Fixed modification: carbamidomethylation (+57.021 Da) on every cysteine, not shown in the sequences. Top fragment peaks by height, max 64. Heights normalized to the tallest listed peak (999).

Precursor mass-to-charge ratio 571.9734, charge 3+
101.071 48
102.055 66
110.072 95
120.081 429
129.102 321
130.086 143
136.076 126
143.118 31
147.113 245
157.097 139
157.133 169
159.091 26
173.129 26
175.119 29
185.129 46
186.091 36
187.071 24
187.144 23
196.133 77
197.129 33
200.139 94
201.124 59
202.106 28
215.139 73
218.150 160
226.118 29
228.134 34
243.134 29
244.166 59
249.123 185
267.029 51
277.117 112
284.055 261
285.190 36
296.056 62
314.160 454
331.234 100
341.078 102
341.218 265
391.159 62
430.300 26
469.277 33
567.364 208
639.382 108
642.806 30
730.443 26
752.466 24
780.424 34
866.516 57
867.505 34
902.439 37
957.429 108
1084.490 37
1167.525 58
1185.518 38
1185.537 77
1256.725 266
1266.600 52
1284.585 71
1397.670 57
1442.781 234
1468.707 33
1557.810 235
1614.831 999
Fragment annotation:
- y15, 1614.831
- a2, 129.102
- y11, 1256.725
- y1, 147.113
- y14, 1557.810
- y13, 1442.781
- internal-LA-28, 157.133
- y2, 218.150
- y1-17, 130.086
- b2, 157.097
- y3, 331.234
- y2-18, 200.139
- internal-LT, 215.139
- Imm-E, 102.055
- y2-17, 201.124
- b12-18, 1266.600
- internal-LA, 185.129
- internal-LT-18, 197.129
- b12^2+, 642.806
- internal-EL, 243.134
- y4, 430.300
- internal-GE, 187.071
- internal-LT-28, 187.144
ID: VGDGEPRELTETVLAK - 0.99
Chemical formula: C73H124N20O27; Theoretical neutral mass: 1712.8945 Da; Cleavages seen: 8 of 15; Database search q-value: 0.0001; Organism: Danio rerio; Precursor neutral mass: 1712.898 Da

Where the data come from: Sample species: Danio rerio. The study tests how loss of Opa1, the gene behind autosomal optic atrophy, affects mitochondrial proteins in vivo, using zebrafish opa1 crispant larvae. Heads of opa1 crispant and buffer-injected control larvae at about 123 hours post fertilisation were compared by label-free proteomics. Experimental condition: material: larval heads. Digestion enzyme: trypsin. Acquisition instrument: Q Exactive. Peaks come from MaxQuant's processed lists, in which most multiply charged fragments are given as 1+.